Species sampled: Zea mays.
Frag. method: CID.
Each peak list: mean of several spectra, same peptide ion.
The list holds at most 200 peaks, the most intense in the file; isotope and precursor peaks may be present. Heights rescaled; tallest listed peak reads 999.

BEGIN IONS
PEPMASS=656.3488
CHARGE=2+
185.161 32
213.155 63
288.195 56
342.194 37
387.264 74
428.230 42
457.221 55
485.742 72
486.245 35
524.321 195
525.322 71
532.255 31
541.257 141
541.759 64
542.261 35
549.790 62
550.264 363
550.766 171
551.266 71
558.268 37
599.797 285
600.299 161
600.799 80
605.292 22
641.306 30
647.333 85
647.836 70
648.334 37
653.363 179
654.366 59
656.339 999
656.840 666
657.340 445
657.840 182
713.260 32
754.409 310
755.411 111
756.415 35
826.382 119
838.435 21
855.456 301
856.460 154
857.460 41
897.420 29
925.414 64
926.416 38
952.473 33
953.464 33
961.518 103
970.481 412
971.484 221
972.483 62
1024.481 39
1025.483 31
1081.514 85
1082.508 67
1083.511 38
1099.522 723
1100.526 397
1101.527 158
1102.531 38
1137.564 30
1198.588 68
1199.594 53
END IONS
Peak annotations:
y2+ +LR	288.20
y3+ +V	387.26
y4+ +H	524.32
y5+ +E	653.36
y6+ +T	754.41
y7+ +T	855.46
y7++	428.23
y8+ +D	970.48
y8++	485.74
y9+ +E	1099.52
y9++	550.26
y10+ +V	1198.59
y10++	599.80
b2+ +LV	213.16
b3+ +E	342.19
b4+ +D	457.22
b5+ +T	558.27
b8+ +TEH	925.41
b9+ +V	1024.48
b10+ +L	1137.56
y7-NH3+	838.44
y8-H2O+	952.47
y8-NH3+	953.46
y9-H2O+	1081.51
y9-H2O++	541.26
b6-H2O+	641.31
a2+	185.16
a8+	897.42
precursor-H2O++	647.33
precursor++	656.34
y8++ M+1	486.25
y4+ M+1	525.32
y9-H2O++ M+1	541.76
y9-H2O++ M+2	542.26
y9++ M+1	550.77
y9++ M+2	551.27
y10++ M+1	600.30
y10++ M+2	600.80
precursor-H2O++ M+1	647.84
precursor-H2O++ M+2	648.33
y5+ M+1	654.37
precursor++ M+1	656.84
precursor++ M+2	657.34
precursor++ M+3	657.84
y6+ M+1	755.41
y6+ M+2	756.42
y7+ M+1	856.46
y7+ M+2	857.46
b8+ M+1	926.42
y8+ M+1	971.48
y8+ M+2	972.48
b9+ M+1	1025.48
y9-H2O+ M+1	1082.51
y9-H2O+ M+2	1083.51
y9+ M+1	1100.53
y9+ M+2	1101.53
y9+ M+3	1102.53
y10+ M+1	1199.59
Assignment: LVEDTTEHVLR, probability 99%
Elemental formula: C56H94N16O20; Bonds covered: 10 of 10; Order taken from the database: none